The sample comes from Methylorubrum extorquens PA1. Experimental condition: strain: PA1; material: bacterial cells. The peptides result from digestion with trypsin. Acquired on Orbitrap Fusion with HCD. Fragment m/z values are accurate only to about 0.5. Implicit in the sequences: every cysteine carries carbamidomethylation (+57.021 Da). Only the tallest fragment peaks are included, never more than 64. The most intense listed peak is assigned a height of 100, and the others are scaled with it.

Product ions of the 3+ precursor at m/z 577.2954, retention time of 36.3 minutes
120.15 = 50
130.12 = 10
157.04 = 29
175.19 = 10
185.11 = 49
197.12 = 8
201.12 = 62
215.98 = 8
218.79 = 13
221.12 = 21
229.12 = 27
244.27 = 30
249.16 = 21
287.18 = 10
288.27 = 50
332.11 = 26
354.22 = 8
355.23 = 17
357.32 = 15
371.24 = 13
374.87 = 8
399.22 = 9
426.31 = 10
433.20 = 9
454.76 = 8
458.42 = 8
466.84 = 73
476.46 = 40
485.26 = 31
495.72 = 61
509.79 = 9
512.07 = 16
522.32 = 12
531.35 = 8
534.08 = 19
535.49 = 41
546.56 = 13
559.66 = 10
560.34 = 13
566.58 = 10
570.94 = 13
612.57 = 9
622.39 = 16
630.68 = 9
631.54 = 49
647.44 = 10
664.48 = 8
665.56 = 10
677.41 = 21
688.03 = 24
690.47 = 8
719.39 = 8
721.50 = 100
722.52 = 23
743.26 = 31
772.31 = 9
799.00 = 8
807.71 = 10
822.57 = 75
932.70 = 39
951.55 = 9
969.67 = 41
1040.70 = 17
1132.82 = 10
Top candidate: LLKDCPAGDAQCLLR
Assignment confidence: 0.45
Other possibilities: M(ox)TIQVGDHLPQATFR (confidence 0.05)
The fragments do not clearly separate these candidates.
Fragment annotation for the first candidate:
* 175.19 = y1+
* 288.27 = y2+
* 201.12 = y3++
* 932.70 = y8+
* 466.84 = y8++
* 630.68 = y11++
* 355.23 = b3+
* 665.56 = b12++
* 157.04 = y1-H2O+